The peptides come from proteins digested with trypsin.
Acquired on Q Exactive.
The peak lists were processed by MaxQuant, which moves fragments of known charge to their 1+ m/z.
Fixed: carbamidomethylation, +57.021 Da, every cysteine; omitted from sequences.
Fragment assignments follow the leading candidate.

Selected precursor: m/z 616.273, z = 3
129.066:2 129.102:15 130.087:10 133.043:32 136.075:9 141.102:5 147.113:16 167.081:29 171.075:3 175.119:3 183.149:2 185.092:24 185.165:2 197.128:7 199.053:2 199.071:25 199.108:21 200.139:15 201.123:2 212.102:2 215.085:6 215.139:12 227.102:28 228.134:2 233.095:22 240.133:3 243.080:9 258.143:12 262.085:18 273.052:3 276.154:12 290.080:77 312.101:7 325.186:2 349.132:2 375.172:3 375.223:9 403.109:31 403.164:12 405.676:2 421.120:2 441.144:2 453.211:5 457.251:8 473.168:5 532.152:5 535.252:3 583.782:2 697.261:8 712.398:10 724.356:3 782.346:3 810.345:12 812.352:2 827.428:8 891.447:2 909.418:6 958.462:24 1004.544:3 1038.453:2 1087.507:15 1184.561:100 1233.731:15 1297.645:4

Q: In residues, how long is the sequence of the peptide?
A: It has 15 residues.

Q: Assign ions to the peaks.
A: 147.11: y_1+, 276.15: y_2+, 375.22: y_3+, 712.40: y_6+, 827.43: y_7+, 958.46: y_8+, 1087.51: y_9+, 1184.56: y_10+, 1297.65: y_11+, 421.12: b_3+, 129.10: y_1-H2O+, 130.09: y_1-NH3+, 258.14: y_2-H2O+, 535.25: y_9-H2O++, 583.78: y_10-H2O++, 243.08: b_2-H2O+, 403.11: b_3-H2O+, 532.15: b_4-H2O+, 233.10: a_2+, 403.16: int(CEI), 453.21: int(DSHL), 473.17: int(PEMD), 697.26: int(PEMDSH), 133.04: imm(C(cam))

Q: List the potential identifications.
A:
1. EMCEIPEMDSHLVEK (secure, 99%)

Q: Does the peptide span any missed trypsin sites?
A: None.

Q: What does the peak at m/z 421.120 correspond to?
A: The m/z 421.120 peak is b_3+, meaning the first 3 residues (EMC), charge 1+.